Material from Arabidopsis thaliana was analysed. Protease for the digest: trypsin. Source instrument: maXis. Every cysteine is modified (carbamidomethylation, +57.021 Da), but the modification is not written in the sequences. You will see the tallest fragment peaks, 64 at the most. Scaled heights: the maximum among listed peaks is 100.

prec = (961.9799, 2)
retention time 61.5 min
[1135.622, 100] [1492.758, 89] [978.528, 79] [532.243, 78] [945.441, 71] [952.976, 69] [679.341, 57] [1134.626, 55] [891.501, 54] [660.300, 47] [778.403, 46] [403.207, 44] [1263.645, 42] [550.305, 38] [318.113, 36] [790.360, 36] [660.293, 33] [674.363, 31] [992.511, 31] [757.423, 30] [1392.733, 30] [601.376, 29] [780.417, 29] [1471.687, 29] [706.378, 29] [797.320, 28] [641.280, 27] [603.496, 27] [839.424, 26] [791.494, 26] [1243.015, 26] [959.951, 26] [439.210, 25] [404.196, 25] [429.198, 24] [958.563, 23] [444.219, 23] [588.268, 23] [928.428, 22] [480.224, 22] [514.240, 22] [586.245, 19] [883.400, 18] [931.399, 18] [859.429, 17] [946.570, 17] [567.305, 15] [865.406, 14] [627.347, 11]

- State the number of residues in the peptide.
  Number of residues: 17.

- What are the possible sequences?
    MADITQEGVSLVEDIFR [0.99]

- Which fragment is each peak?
  - b3, 318.113
- b5-H2O, 514.240
- b5, 532.243
- y4, 550.305
- b6, 660.300
- y5, 679.341
- y6, 778.403
- y7, 891.501
- b9, 945.441
- parent-H2O²⁺, 952.976
- y8, 978.528
- y10, 1134.626
- y11, 1263.645
- b14-NH3, 1471.687
- y13, 1492.758

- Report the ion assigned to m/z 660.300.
  The peak at m/z 660.300 is assigned to b6, which represents the first 6 residues (MADITQ), charge 1+.

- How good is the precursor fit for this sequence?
  The error is -0.1 ppm, given a calculated m/z of 961.9800.